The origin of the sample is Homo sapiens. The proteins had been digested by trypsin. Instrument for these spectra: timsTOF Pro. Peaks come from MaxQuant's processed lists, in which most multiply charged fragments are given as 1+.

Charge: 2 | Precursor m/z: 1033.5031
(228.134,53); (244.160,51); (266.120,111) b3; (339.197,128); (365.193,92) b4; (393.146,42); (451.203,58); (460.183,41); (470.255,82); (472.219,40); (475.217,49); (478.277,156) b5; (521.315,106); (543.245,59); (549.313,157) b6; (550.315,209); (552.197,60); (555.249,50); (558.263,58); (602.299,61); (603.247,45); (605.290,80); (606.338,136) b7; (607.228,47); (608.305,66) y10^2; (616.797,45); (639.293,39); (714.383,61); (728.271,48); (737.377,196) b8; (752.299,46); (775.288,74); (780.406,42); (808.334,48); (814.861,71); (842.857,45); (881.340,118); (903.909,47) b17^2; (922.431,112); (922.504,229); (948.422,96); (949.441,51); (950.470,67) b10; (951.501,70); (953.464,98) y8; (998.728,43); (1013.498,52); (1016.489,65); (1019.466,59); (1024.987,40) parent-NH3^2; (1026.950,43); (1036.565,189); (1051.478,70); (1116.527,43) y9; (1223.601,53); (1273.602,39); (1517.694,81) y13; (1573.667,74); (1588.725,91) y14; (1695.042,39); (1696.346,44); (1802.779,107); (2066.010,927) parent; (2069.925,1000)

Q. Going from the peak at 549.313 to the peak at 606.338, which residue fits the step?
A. Spacing 57.025 -> glycine (G), residue mass 57.021.

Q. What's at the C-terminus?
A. K = lysine.

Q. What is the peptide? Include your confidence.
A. GHAVLAGMNVYSSEFENIK (confident, 99%)

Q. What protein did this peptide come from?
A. Protein disulfide-isomerase A5 (PDIA5, Q14554), residues 201 to 219.